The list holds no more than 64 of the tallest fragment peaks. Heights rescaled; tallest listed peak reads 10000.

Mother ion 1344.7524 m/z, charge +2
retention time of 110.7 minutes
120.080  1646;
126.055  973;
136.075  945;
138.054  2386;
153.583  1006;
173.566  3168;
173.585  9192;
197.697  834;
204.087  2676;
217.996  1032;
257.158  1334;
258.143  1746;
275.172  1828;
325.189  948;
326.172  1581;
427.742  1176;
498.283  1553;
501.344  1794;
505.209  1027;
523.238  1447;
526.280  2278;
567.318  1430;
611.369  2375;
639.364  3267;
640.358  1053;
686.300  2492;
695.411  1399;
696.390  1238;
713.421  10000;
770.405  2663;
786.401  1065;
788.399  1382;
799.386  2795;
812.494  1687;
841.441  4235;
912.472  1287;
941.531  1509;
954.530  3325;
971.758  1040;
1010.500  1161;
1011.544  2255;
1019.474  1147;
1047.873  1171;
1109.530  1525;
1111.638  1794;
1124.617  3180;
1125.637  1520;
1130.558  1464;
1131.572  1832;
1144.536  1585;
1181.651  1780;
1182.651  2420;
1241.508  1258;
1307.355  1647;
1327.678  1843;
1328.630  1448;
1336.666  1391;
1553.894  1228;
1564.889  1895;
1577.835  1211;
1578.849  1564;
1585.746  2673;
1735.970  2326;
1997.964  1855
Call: FGLAHLMALGLGPWLAVEVPDLIQK
Posterior probability: 0.99
Formula: C128H202N30O31S
Theoretical neutral mass: 2687.4873 Da
Explained intensity: 47%
Cleavages seen: 14 of 24
Neutral mass: 2687.490 Da
Assignments: y6+ = 713.421; b8+ = 841.441; b9+ = 954.530; b6+ = 639.364; b11+ = 1124.617; b7+ = 770.405; b12+ 13C = 1182.651; a6+ = 611.369; b5+ = 526.280; b10+ = 1011.544; y14+ = 1564.889; y2+ = 275.172; y4+ = 501.344; y10+ = 1111.638; b12+ = 1181.651; y2-NH3+ = 258.143; y7+ = 812.494; imm F = 120.080; internal EVP = 326.172; a5+ = 498.283; y8+ = 941.531; internal PDLIQ = 567.318; y6-H2O+ = 695.411; y6-NH3+ = 696.390; internal GLGP = 325.189

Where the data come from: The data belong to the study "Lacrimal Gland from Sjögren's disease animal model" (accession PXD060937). The sample under study is from Mus musculus. Recorded for this sample: material: lacrimal gland; strain: NOR/LtJ (NOD-derived); health: Sjögren's disease model (dry eye); time: 38 weeks of age; extract: urea lysate, S-Trap tryptic digest. enzyme=trypsin. Instrument: Orbitrap Fusion ETD, HCD.